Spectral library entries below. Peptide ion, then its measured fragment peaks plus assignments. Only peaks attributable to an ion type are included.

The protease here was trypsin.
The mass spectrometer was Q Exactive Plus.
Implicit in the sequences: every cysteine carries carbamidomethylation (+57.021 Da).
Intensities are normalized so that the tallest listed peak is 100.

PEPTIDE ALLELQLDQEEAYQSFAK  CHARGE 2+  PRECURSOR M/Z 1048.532
157.134 17 a2
185.128 60 b2
215.139 16 internal LE-28
218.149 18 y2
242.150 34 internal LQ
243.134 79 internal LE
298.213 84 b3
356.218 57 internal LLE
409.242 21 b4-18
427.252 100 b4
452.252 30 y4
580.313 23 y5
743.374 20 y6
781.480 24 b7
814.412 17 y7
1315.576 67 y11
1428.654 60 y12
Estimated confidence: 0.99

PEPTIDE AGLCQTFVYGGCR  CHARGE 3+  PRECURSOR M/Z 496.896
120.081 72 immonium F
133.043 7 immonium C(cam)
136.076 82 immonium Y
158.092 3 y1-17
175.119 10 y1
193.098 2 internal YG-28
221.094 4 internal YG
221.129 7 internal TF-28
242.150 2 b3
249.123 2 internal TF
275.082 3 internal GGC
289.097 12 internal CQ
306.633 5 y5^2
318.124 3 y2-17
335.150 4 y2
372.136 6 internal CQT-18
375.146 3 y3-17
377.184 2 internal QTF
390.148 3 internal CQT
392.172 12 y3
402.182 5 b4
432.163 9 y4-17
449.193 82 y4
513.211 2 b5-17
530.246 2 b5
595.237 6 y5-17
612.256 100 y5
631.289 8 b6
711.325 30 y6
760.351 6 b7-18
778.363 6 b7
858.397 5 y7
Estimated confidence: 0.99

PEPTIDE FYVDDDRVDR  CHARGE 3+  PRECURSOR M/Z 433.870
120.081 100 immonium F
136.076 63 immonium Y
175.119 30 y1
273.162 16 y4^2
283.144 32 a2
311.139 5 b2
330.675 38 y5^2
388.186 21 y6^2
445.702 13 y7^2
495.234 45 y8^2
576.768 32 y9^2
Estimated confidence: 0.99

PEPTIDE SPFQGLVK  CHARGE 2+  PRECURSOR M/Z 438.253
120.080 55 immonium F
129.102 10 y1-18
130.086 30 y1-17
147.113 51 y1
157.097 70 a2
185.092 41 b2
246.182 12 y2
299.173 11 internal QGL
333.156 14 internal FQG
394.737 100 y7^2
416.287 19 y4
527.321 13 y5-17
544.350 28 y5
691.413 88 y6
788.475 15 y7
Estimated confidence: 0.99